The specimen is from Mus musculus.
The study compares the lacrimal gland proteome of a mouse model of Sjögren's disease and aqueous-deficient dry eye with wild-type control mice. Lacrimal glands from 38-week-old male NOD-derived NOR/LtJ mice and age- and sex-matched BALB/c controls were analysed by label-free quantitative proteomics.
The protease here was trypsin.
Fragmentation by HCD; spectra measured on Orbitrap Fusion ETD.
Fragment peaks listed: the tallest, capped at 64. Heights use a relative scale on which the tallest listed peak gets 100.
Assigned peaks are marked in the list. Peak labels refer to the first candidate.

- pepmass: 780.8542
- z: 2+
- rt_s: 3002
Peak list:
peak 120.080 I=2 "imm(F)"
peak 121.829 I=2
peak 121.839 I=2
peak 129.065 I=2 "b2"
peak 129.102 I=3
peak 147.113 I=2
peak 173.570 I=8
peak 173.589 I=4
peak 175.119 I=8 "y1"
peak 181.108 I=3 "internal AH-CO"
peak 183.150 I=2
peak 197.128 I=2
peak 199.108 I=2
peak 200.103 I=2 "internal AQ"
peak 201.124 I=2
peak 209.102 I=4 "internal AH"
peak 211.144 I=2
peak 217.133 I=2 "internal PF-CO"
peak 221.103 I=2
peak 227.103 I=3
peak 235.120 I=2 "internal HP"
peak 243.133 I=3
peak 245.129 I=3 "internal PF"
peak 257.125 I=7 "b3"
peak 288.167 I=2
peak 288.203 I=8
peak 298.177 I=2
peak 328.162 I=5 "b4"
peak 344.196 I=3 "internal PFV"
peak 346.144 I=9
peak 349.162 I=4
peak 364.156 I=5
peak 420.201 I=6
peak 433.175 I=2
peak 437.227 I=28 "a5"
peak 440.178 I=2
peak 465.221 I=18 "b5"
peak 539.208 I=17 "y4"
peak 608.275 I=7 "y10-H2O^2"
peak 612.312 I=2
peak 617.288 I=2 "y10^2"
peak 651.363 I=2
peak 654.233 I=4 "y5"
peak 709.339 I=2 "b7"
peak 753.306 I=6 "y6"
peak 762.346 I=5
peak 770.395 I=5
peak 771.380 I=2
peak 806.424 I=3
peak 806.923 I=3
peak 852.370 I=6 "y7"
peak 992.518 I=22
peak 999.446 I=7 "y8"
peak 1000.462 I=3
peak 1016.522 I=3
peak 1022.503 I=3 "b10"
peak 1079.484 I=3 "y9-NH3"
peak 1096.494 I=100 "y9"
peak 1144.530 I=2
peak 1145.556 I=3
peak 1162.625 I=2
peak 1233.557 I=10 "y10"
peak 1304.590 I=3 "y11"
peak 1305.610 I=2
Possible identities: {"GAQAHPFVVDC[Methylthio]SQR": 0.99}
Modifications: methylthio (MMTS) blocking on C11; Calculated mass: 1559.6973 Da; Share of listed intensity explained: 66%; Measured neutral mass: 1559.694 Da; Peptide ends: one end was not made by the enzyme